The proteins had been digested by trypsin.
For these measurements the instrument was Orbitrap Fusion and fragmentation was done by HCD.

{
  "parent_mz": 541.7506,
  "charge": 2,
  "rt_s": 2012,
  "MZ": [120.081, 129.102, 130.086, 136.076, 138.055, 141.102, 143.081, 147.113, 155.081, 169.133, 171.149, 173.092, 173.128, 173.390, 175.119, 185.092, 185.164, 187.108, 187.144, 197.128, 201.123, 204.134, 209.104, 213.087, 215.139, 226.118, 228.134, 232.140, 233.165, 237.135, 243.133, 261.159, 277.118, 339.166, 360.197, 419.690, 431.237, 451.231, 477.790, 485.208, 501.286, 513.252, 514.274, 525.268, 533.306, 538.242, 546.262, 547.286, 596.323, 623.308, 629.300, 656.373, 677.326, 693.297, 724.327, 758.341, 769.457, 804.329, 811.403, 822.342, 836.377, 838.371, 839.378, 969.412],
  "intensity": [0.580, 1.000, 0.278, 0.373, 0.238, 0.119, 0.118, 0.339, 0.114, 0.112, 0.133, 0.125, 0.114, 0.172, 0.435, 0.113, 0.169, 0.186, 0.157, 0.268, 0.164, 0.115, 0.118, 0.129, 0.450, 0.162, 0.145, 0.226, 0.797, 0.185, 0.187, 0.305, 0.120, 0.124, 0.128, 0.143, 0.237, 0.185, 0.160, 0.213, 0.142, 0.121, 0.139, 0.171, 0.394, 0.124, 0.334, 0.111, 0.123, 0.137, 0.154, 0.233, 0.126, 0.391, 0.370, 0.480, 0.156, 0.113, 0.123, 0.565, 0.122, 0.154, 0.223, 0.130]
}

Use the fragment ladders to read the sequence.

The precursor ion at m/z 541.7506 carries charge 2+, so its neutral mass is 1081.487 Da.

Series: y; read from: C-terminus; start: water plus a proton (19.018):
y1 175.119: +156.101 = R
y2 232.140: +57.021 = G
y3 360.197: +128.057 = Q
y4 431.237: +71.040 = A
y5 546.262: +115.025 = D
y6 693.297: +147.035 = M(+15.99)
y7 822.342: +129.045 = E
y8 969.412: +147.070 = F
Subtract the last y ion from the whole peptide (MH+): 113.08 = L/I

We match the spectrum to LFEM(+15.99)DAQGR, calculated mass 1081.486 Da. The ladders do not distinguish L from I.

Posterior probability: 99%
Fragment matches: 120.081 [F immonium] | 175.119 [y1] | 232.140 [y2] | 233.165 [a2] | 261.159 [b2] | 360.197 [y3] | 431.237 [y4] | 485.208 [y8(2+)] | 546.262 [y5] | 629.300 [y6-CH4SO] | 693.297 [y6] | 758.341 [y7-CH4SO] | 804.329 [y7-H2O] | 822.342 [y7] | 969.412 [y8]